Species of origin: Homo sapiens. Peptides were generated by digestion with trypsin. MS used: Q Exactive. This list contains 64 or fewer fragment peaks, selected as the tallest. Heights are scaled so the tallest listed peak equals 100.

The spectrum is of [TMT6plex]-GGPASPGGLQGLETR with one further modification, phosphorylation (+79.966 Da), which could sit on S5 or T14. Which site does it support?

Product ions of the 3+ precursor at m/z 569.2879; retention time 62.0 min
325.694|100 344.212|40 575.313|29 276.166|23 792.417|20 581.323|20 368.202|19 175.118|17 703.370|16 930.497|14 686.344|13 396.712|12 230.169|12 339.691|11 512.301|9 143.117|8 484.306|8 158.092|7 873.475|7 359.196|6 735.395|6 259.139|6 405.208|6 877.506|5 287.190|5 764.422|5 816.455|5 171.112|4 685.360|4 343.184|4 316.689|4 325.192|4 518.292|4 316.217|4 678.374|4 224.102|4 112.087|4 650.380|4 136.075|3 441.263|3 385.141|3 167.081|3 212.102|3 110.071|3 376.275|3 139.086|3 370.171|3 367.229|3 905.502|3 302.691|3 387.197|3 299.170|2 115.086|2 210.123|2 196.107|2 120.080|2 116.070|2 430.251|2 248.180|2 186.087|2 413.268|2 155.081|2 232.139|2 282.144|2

Site: S5. Peptide: [TMT6plex]-GGPAS[Phospho]PGGLQGLETR. The ions y2 at 276.166, y5 at 575.313 and y6 at 703.370 fit S5 and not T14.

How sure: high
Ions assigned: 175.118 is y1, 276.166 is y2, 405.208 is y3, 518.292 is y4, 575.313 is y5, 703.370 is y6, 816.455 is y7, 873.475 is y8, 930.497 is y9, 287.190 is b1, 344.212 is b2, 441.263 is b3, 512.301 is b4, 158.092 is y1-NH3, 259.139 is y2-NH3, 387.197 is y3-H2O, 685.360 is y6-H2O, 686.344 is y6-NH3, 343.184 is y6-H2O(2+), 581.323 is b5-H3PO4, 678.374 is b6-H3PO4, 735.395 is b7-H3PO4, 792.417 is b8-H3PO4, 905.502 is b9-H3PO4, 316.217 is a2, 413.268 is a3, 484.306 is a4, 143.117 is GL-CO internal, 155.081 is GP internal, 171.112 is GL internal, 186.087 is QG internal, 212.102 is PGG internal, 299.170 is GLQ internal, 112.087 is immonium R-NH3, 230.169 is whole tag